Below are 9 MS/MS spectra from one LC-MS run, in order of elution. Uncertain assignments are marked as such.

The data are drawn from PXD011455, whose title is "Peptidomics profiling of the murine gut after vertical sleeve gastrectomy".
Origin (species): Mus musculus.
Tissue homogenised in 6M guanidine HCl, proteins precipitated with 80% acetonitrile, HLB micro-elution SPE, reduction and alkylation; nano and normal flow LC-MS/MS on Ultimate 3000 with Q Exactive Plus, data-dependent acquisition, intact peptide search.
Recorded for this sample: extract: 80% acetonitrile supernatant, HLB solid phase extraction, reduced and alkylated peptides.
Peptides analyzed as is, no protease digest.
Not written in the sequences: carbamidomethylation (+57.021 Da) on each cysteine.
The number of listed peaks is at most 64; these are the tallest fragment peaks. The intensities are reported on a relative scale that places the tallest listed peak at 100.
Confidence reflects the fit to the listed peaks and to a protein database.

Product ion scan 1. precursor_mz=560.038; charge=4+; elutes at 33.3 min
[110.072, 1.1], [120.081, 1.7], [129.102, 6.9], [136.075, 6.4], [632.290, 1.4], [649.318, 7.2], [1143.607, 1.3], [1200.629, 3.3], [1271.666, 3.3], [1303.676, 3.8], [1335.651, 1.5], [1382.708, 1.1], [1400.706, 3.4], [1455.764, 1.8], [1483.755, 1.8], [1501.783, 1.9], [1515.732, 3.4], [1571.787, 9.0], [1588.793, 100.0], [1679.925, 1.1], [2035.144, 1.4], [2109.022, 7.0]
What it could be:
1) KYLEDPRYPRYPRPHYS [uncertain, 60%]
Annotation:
[110.072, 1.1] <imm. H>, [120.081, 1.7] <?>, [129.102, 6.9] <?>, [136.075, 6.4] <imm. Y>, [632.290, 1.4] <b5-NH3>, [649.318, 7.2] <b5>, [1143.607, 1.3] <?>, [1200.629, 3.3] <?>, [1271.666, 3.3] <?>, [1303.676, 3.8] <?>, [1335.651, 1.5] <y10>, [1382.708, 1.1] <?>, [1400.706, 3.4] <?>, [1455.764, 1.8] <?>, [1483.755, 1.8] <?>, [1501.783, 1.9] <?>, [1515.732, 3.4] <?>, [1571.787, 9.0] <y12-NH3>, [1588.793, 100.0] <y12>, [1679.925, 1.1] <?>, [2035.144, 1.4] <?>, [2109.022, 7.0] <y16>

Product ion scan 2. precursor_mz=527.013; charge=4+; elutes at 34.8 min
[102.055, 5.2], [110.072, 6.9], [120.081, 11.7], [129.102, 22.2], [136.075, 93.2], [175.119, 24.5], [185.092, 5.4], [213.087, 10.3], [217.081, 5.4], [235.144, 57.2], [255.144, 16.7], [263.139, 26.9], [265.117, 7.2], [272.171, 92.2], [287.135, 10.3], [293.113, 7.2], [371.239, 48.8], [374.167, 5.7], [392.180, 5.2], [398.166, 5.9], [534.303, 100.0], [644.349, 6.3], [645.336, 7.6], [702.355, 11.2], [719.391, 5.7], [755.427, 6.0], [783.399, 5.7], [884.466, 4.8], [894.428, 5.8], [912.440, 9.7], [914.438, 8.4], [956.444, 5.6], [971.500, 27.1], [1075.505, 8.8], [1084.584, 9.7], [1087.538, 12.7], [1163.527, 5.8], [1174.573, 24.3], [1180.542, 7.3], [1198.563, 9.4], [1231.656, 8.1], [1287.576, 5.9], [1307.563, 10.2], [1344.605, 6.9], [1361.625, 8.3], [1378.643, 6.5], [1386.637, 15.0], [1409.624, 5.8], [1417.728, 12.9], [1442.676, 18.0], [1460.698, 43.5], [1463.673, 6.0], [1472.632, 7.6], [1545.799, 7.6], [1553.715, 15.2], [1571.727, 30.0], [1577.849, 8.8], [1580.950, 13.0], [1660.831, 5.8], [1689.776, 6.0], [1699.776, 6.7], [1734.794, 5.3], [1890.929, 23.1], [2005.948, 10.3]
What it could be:
1) VYETTDKHLSPDGQYVPR [secure, 99%]
Modifications: none
Explained intensity: 65%
Annotation:
[102.055, 5.2] <imm. E>, [110.072, 6.9] <imm. H>, [120.081, 11.7] <?>, [129.102, 22.2] <?>, [136.075, 93.2] <imm. Y>, [175.119, 24.5] <y1>, [185.092, 5.4] <internal-SP>, [213.087, 10.3] <internal-PD>, [217.081, 5.4] <internal-TD>, [235.144, 57.2] <a2>, [255.144, 16.7] <y2-NH3>, [263.139, 26.9] <b2>, [265.117, 7.2] <internal-YE-CO>, [272.171, 92.2] <y2>, [287.135, 10.3] <?>, [293.113, 7.2] <internal-YE>, [371.239, 48.8] <y3>, [374.167, 5.7] <b3-H2O>, [392.180, 5.2] <b3>, [398.166, 5.9] <internal-PDGQ>, [534.303, 100.0] <y4>, [644.349, 6.3] <?>, [645.336, 7.6] <y5-NH3>, [702.355, 11.2] <y6-NH3>, [719.391, 5.7] <?>, [755.427, 6.0] <?>, [783.399, 5.7] <?>, [884.466, 4.8] <?>, [894.428, 5.8] <?>, [912.440, 9.7] <?>, [914.438, 8.4] <y8-NH3>, [956.444, 5.6] <b8-H2O>, [971.500, 27.1] <?>, [1075.505, 8.8] <?>, [1084.584, 9.7] <?>, [1087.538, 12.7] <b9>, [1163.527, 5.8] <?>, [1174.573, 24.3] <b10>, [1180.542, 7.3] <?>, [1198.563, 9.4] <?>, [1231.656, 8.1] <?>, [1287.576, 5.9] <?>, [1307.563, 10.2] <?>, [1344.605, 6.9] <?>, [1361.625, 8.3] <?>, [1378.643, 6.5] <?>, [1386.637, 15.0] <b12>, [1409.624, 5.8] <?>, [1417.728, 12.9] <?>, [1442.676, 18.0] <?>, [1460.698, 43.5] <?>, [1463.673, 6.0] <?>, [1472.632, 7.6] <?>, [1545.799, 7.6] <?>, [1553.715, 15.2] <b14-H2O>, [1571.727, 30.0] <b14>, [1577.849, 8.8] <?>, [1580.950, 13.0] <?>, [1660.831, 5.8] <?>, [1689.776, 6.0] <?>, [1699.776, 6.7] <?>, [1734.794, 5.3] <b15>, [1890.929, 23.1] <?>, [2005.948, 10.3] <y17>

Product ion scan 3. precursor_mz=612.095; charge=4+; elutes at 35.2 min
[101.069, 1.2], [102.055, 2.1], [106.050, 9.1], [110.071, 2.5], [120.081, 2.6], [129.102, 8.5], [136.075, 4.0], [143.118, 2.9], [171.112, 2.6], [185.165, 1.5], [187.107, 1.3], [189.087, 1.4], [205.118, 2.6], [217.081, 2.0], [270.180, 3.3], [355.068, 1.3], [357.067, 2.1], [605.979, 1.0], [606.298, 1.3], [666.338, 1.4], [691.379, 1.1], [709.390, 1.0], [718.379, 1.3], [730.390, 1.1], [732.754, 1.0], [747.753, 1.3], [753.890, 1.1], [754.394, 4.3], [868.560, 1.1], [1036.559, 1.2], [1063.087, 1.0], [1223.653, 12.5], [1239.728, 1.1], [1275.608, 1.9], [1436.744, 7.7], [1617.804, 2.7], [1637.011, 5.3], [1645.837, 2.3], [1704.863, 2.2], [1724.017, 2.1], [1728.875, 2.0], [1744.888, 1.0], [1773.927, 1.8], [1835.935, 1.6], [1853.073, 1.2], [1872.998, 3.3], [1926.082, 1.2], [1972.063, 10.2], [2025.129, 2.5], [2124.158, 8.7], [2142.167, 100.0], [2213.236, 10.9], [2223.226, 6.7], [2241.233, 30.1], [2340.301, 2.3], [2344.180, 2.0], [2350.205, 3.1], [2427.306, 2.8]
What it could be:
1) AVVVKKIETRDGKLVSESSDVVS [probable, 90%]
Modifications: none
Explained intensity: 66%
Annotation:
[101.069, 1.2] <?>, [102.055, 2.1] <imm. E>, [106.050, 9.1] <y1>, [110.071, 2.5] <?>, [120.081, 2.6] <?>, [129.102, 8.5] <?>, [136.075, 4.0] <?>, [143.118, 2.9] <a2>, [171.112, 2.6] <b2>, [185.165, 1.5] <?>, [187.107, 1.3] <y2-H2O>, [189.087, 1.4] <internal-SE-CO>, [205.118, 2.6] <y2>, [217.081, 2.0] <internal-SE>, [270.180, 3.3] <b3>, [355.068, 1.3] <?>, [357.067, 2.1] <?>, [605.979, 1.0] <?>, [606.298, 1.3] <?>, [666.338, 1.4] <?>, [691.379, 1.1] <?>, [709.390, 1.0] <?>, [718.379, 1.3] <?>, [730.390, 1.1] <?>, [732.754, 1.0] <?>, [747.753, 1.3] <b21(3+)>, [753.890, 1.1] <?>, [754.394, 4.3] <?>, [868.560, 1.1] <?>, [1036.559, 1.2] <?>, [1063.087, 1.0] <b20-NH3(2+)>, [1223.653, 12.5] <?>, [1239.728, 1.1] <b11>, [1275.608, 1.9] <?>, [1436.744, 7.7] <?>, [1617.804, 2.7] <?>, [1637.011, 5.3] <b15>, [1645.837, 2.3] <?>, [1704.863, 2.2] <?>, [1724.017, 2.1] <b16>, [1728.875, 2.0] <?>, [1744.888, 1.0] <?>, [1773.927, 1.8] <?>, [1835.935, 1.6] <?>, [1853.073, 1.2] <b17>, [1872.998, 3.3] <?>, [1926.082, 1.2] <?>, [1972.063, 10.2] <?>, [2025.129, 2.5] <?>, [2124.158, 8.7] <b20-H2O>, [2142.167, 100.0] <b20>, [2213.236, 10.9] <a21>, [2223.226, 6.7] <b21-H2O>, [2241.233, 30.1] <b21>, [2340.301, 2.3] <b22>, [2344.180, 2.0] <?>, [2350.205, 3.1] <?>, [2427.306, 2.8] <?>

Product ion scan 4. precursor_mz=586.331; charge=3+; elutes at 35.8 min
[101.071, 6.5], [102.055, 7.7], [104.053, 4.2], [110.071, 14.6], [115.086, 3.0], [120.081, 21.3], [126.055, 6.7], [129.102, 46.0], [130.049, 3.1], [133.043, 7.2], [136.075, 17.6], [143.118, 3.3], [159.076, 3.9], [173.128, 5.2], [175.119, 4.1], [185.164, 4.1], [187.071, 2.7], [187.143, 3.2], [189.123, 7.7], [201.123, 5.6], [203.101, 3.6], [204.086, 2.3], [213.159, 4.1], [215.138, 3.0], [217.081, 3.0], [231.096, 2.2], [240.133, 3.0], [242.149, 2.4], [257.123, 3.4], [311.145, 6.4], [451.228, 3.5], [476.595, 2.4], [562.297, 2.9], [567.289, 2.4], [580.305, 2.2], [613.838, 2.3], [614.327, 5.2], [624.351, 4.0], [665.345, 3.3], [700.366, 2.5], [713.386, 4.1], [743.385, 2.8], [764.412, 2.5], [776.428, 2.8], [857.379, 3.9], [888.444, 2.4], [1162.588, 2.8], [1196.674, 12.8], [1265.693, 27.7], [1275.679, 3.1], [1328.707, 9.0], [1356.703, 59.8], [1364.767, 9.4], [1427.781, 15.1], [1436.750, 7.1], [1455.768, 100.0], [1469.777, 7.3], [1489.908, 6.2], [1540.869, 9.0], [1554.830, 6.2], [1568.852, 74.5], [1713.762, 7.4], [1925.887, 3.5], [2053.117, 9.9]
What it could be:
1) RAEEKIKGVGGACVLVA [favoured, 80%]
Annotation:
[101.071, 6.5] <?>, [102.055, 7.7] <imm. E>, [104.053, 4.2] <?>, [110.071, 14.6] <?>, [115.086, 3.0] <?>, [120.081, 21.3] <?>, [126.055, 6.7] <?>, [129.102, 46.0] <?>, [130.049, 3.1] <?>, [133.043, 7.2] <imm. C(cam)>, [136.075, 17.6] <?>, [143.118, 3.3] <?>, [159.076, 3.9] <?>, [173.128, 5.2] <?>, [175.119, 4.1] <?>, [185.164, 4.1] <internal-VL-CO>, [187.071, 2.7] <?>, [187.143, 3.2] <?>, [189.123, 7.7] <y2>, [201.123, 5.6] <?>, [203.101, 3.6] <?>, [204.086, 2.3] <?>, [213.159, 4.1] <internal-VL>, [215.138, 3.0] <?>, [217.081, 3.0] <?>, [231.096, 2.2] <?>, [240.133, 3.0] <?>, [242.149, 2.4] <?>, [257.123, 3.4] <?>, [311.145, 6.4] <?>, [451.228, 3.5] <?>, [476.595, 2.4] <?>, [562.297, 2.9] <?>, [567.289, 2.4] <?>, [580.305, 2.2] <?>, [613.838, 2.3] <?>, [614.327, 5.2] <b5>, [624.351, 4.0] <?>, [665.345, 3.3] <?>, [700.366, 2.5] <?>, [713.386, 4.1] <?>, [743.385, 2.8] <?>, [764.412, 2.5] <?>, [776.428, 2.8] <?>, [857.379, 3.9] <?>, [888.444, 2.4] <?>, [1162.588, 2.8] <?>, [1196.674, 12.8] <b12>, [1265.693, 27.7] <?>, [1275.679, 3.1] <?>, [1328.707, 9.0] <a13>, [1356.703, 59.8] <b13>, [1364.767, 9.4] <?>, [1427.781, 15.1] <a14>, [1436.750, 7.1] <?>, [1455.768, 100.0] <b14>, [1469.777, 7.3] <?>, [1489.908, 6.2] <?>, [1540.869, 9.0] <?>, [1554.830, 6.2] <?>, [1568.852, 74.5] <b15>, [1713.762, 7.4] <?>, [1925.887, 3.5] <?>, [2053.117, 9.9] <?>

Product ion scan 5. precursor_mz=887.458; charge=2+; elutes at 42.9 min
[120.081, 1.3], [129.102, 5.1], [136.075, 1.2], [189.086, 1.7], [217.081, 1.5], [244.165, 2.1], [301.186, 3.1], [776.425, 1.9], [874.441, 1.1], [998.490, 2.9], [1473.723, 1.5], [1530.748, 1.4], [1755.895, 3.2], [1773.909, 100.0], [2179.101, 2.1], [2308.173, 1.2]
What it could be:
1) SVNPTRVEDLNTFGPK [uncertain, 60%]
Annotation:
[120.081, 1.3] <imm. F>, [129.102, 5.1] <y1-H2O>, [136.075, 1.2] <?>, [189.086, 1.7] <?>, [217.081, 1.5] <?>, [244.165, 2.1] <y2>, [301.186, 3.1] <y3>, [776.425, 1.9] <y7>, [874.441, 1.1] <?>, [998.490, 2.9] <b9>, [1473.723, 1.5] <b13>, [1530.748, 1.4] <b14>, [1755.895, 3.2] <?>, [1773.909, 100.0] <precursor>, [2179.101, 2.1] <?>, [2308.173, 1.2] <?>

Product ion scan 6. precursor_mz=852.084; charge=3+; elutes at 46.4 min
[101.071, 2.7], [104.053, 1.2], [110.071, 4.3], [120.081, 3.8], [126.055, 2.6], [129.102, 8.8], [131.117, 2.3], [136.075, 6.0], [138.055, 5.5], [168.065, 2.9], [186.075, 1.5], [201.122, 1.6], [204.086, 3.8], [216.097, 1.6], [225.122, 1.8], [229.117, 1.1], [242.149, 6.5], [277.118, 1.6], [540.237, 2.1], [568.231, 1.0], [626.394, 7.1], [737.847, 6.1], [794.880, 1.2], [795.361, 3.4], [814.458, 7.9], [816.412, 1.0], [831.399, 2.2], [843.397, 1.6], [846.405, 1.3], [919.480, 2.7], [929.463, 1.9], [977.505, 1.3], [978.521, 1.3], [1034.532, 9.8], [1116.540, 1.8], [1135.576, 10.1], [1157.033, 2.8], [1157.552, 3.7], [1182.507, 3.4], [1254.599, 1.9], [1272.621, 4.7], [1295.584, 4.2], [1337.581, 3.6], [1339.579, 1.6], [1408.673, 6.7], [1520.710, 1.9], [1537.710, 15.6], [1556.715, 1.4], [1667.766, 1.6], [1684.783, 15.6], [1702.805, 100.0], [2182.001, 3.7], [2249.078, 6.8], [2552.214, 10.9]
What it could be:
1) LQMGTNRGASQAGM(+15.99)TGYGMPRQIL [probable, 85%]
Modifications: oxidation on M14
Explained intensity: 26%
Annotation:
[101.071, 2.7] <imm. Q>, [104.053, 1.2] <imm. M>, [110.071, 4.3] <?>, [120.081, 3.8] <?>, [126.055, 2.6] <?>, [129.102, 8.8] <?>, [131.117, 2.3] <?>, [136.075, 6.0] <imm. Y>, [138.055, 5.5] <?>, [168.065, 2.9] <?>, [186.075, 1.5] <?>, [201.122, 1.6] <?>, [204.086, 3.8] <?>, [216.097, 1.6] <internal-GAS>, [225.122, 1.8] <b2-NH3>, [229.117, 1.1] <?>, [242.149, 6.5] <b2>, [277.118, 1.6] <?>, [540.237, 2.1] <?>, [568.231, 1.0] <?>, [626.394, 7.1] <y5>, [737.847, 6.1] <?>, [794.880, 1.2] <?>, [795.361, 3.4] <?>, [814.458, 7.9] <y7>, [816.412, 1.0] <?>, [831.399, 2.2] <?>, [843.397, 1.6] <?>, [846.405, 1.3] <precursor-NH3(3+)>, [919.480, 2.7] <?>, [929.463, 1.9] <b9>, [977.505, 1.3] <y8>, [978.521, 1.3] <?>, [1034.532, 9.8] <y9>, [1116.540, 1.8] <?>, [1135.576, 10.1] <y10>, [1157.033, 2.8] <y22(2+)>, [1157.552, 3.7] <?>, [1182.507, 3.4] <?>, [1254.599, 1.9] <b13-H2O>, [1272.621, 4.7] <b13>, [1295.584, 4.2] <?>, [1337.581, 3.6] <?>, [1339.579, 1.6] <?>, [1408.673, 6.7] <?>, [1520.710, 1.9] <b15>, [1537.710, 15.6] <?>, [1556.715, 1.4] <?>, [1667.766, 1.6] <?>, [1684.783, 15.6] <?>, [1702.805, 100.0] <?>, [2182.001, 3.7] <b21>, [2249.078, 6.8] <y22-CH4SO>, [2552.214, 10.9] <?>

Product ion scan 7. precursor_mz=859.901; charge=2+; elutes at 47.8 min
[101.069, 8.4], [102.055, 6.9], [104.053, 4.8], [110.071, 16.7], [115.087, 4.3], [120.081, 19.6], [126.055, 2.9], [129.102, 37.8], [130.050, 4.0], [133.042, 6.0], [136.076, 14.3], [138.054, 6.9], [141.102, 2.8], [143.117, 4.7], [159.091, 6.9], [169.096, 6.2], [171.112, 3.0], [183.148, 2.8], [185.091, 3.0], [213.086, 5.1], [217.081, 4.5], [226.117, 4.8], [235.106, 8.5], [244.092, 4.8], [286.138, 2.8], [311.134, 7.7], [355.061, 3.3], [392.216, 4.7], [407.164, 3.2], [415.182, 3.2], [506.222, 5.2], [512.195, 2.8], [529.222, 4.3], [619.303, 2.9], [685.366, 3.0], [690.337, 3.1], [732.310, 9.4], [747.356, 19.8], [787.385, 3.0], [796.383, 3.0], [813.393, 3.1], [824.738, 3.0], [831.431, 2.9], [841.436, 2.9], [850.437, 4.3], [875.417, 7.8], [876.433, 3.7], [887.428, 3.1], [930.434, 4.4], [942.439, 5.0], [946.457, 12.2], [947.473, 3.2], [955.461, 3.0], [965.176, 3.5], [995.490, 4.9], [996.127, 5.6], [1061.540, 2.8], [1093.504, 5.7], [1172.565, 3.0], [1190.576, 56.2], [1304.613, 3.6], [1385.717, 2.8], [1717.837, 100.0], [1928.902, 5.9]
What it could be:
1) VADENPFAQGALRSED [secure, 99%]
Modifications: none
Explained intensity: 32%
Annotation:
[101.069, 8.4] <imm. Q>, [102.055, 6.9] <imm. E>, [104.053, 4.8] <?>, [110.071, 16.7] <?>, [115.087, 4.3] <?>, [120.081, 19.6] <imm. F>, [126.055, 2.9] <?>, [129.102, 37.8] <?>, [130.050, 4.0] <?>, [133.042, 6.0] <?>, [136.076, 14.3] <?>, [138.054, 6.9] <?>, [141.102, 2.8] <?>, [143.117, 4.7] <a2>, [159.091, 6.9] <?>, [169.096, 6.2] <?>, [171.112, 3.0] <b2>, [183.148, 2.8] <?>, [185.091, 3.0] <?>, [213.086, 5.1] <?>, [217.081, 4.5] <?>, [226.117, 4.8] <?>, [235.106, 8.5] <?>, [244.092, 4.8] <?>, [286.138, 2.8] <b3>, [311.134, 7.7] <?>, [355.061, 3.3] <?>, [392.216, 4.7] <?>, [407.164, 3.2] <?>, [415.182, 3.2] <b4>, [506.222, 5.2] <y4>, [512.195, 2.8] <b5-NH3>, [529.222, 4.3] <b5>, [619.303, 2.9] <y5>, [685.366, 3.0] <?>, [690.337, 3.1] <y6>, [732.310, 9.4] <?>, [747.356, 19.8] <y7>, [787.385, 3.0] <?>, [796.383, 3.0] <?>, [813.393, 3.1] <?>, [824.738, 3.0] <?>, [831.431, 2.9] <?>, [841.436, 2.9] <?>, [850.437, 4.3] <?>, [875.417, 7.8] <y8>, [876.433, 3.7] <?>, [887.428, 3.1] <?>, [930.434, 4.4] <?>, [942.439, 5.0] <?>, [946.457, 12.2] <y9>, [947.473, 3.2] <?>, [955.461, 3.0] <?>, [965.176, 3.5] <?>, [995.490, 4.9] <?>, [996.127, 5.6] <?>, [1061.540, 2.8] <?>, [1093.504, 5.7] <?>, [1172.565, 3.0] <y11-H2O>, [1190.576, 56.2] <y11>, [1304.613, 3.6] <y12>, [1385.717, 2.8] <?>, [1717.837, 100.0] <?>, [1928.902, 5.9] <?>

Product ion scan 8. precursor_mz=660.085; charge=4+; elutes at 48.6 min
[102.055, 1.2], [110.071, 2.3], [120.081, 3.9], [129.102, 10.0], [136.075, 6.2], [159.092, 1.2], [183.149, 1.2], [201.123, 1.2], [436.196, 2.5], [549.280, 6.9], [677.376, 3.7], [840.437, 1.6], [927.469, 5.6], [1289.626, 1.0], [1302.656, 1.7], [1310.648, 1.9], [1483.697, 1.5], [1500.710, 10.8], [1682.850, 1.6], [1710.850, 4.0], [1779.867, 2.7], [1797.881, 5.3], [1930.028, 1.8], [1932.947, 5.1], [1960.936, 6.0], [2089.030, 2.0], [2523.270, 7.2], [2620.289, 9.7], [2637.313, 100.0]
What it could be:
1) NPSRPWWERYQPISYKICTR [probable, 90%]
Modifications: only the fixed ones
Explained intensity: 83%
Annotation:
[102.055, 1.2] <imm. E>, [110.071, 2.3] <?>, [120.081, 3.9] <?>, [129.102, 10.0] <?>, [136.075, 6.2] <imm. Y>, [159.092, 1.2] <imm. W>, [183.149, 1.2] <?>, [201.123, 1.2] <?>, [436.196, 2.5] <y3>, [549.280, 6.9] <y4>, [677.376, 3.7] <y5>, [840.437, 1.6] <y6>, [927.469, 5.6] <y7>, [1289.626, 1.0] <?>, [1302.656, 1.7] <?>, [1310.648, 1.9] <?>, [1483.697, 1.5] <b11-NH3>, [1500.710, 10.8] <b11>, [1682.850, 1.6] <a13>, [1710.850, 4.0] <b13>, [1779.867, 2.7] <b14-H2O>, [1797.881, 5.3] <b14>, [1930.028, 1.8] <?>, [1932.947, 5.1] <a15>, [1960.936, 6.0] <b15>, [2089.030, 2.0] <b16>, [2523.270, 7.2] <y19>, [2620.289, 9.7] <?>, [2637.313, 100.0] <precursor>

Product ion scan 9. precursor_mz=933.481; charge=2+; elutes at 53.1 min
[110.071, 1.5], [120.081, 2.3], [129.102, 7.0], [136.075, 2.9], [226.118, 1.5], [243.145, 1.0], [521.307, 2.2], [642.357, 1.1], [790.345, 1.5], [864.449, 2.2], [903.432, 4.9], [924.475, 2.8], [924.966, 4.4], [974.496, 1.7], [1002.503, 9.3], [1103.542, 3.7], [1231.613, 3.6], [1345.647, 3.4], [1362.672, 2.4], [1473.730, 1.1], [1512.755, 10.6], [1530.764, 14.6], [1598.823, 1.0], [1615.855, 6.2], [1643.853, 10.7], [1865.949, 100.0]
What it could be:
1) (+42.01)-SSCSRVALVTGANKGIGF [secure, 99%]
Modifications: acetylation on the N-terminus
Explained intensity: 90%
Annotation:
[110.071, 1.5] <?>, [120.081, 2.3] <imm. F>, [129.102, 7.0] <?>, [136.075, 2.9] <?>, [226.118, 1.5] <?>, [243.145, 1.0] <?>, [521.307, 2.2] <y5>, [642.357, 1.1] <?>, [790.345, 1.5] <b7>, [864.449, 2.2] <y9>, [903.432, 4.9] <b8>, [924.475, 2.8] <precursor-H2O(2+)>, [924.966, 4.4] <precursor-NH3(2+)>, [974.496, 1.7] <?>, [1002.503, 9.3] <b9>, [1103.542, 3.7] <b10>, [1231.613, 3.6] <b12>, [1345.647, 3.4] <b13>, [1362.672, 2.4] <?>, [1473.730, 1.1] <b14>, [1512.755, 10.6] <b15-H2O>, [1530.764, 14.6] <b15>, [1598.823, 1.0] <?>, [1615.855, 6.2] <a16>, [1643.853, 10.7] <b16>, [1865.949, 100.0] <precursor>